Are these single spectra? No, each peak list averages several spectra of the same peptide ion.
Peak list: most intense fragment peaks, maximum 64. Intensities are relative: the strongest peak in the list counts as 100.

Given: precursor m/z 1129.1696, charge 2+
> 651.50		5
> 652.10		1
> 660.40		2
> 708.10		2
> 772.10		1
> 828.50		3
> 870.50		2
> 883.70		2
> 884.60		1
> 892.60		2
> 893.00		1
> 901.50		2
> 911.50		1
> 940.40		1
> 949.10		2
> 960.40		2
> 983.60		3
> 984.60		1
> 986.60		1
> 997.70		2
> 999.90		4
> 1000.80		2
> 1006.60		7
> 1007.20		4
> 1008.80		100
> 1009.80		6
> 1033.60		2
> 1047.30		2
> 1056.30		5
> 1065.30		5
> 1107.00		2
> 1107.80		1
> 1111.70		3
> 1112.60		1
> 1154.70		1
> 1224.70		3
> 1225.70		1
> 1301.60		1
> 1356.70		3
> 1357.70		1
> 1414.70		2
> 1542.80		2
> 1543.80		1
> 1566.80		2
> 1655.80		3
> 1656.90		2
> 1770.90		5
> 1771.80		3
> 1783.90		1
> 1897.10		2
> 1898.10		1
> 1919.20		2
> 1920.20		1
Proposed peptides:
1) KLPPGPTPLPIIGNFLQIDVK	99%
Mods: none; Molecular formula: C108H177N25O27; Calculated monoisotopic mass: 2256.3246 Da; Matched intensity: 65%; From protein: Cytochrome P450 2C7 (Cyp2c7, P05179); Residues: 28-48; Species: Rattus norvegicus
Explained peaks: y12 = 1356.70, y19^2+ = 1008.80, y20^2+ = 1065.30, b9 = 901.50, b11 = 1111.70, b12 = 1224.70, b15 = 1542.80, b16 = 1655.80, b16^2+ = 828.50, b18 = 1897.10, b18^2+ = 949.10, b19^2+ = 1006.60, b11 M+1 = 1112.60, b12 M+1 = 1225.70, y12 M+1 = 1357.70, b15 M+1 = 1543.80, b16 M+1 = 1656.90, b18 M+1 = 1898.10

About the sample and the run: In terms of species, the sample is from Rattus norvegicus. Fragment ions were generated by CID. Fragment tolerance: 0.5 m/z.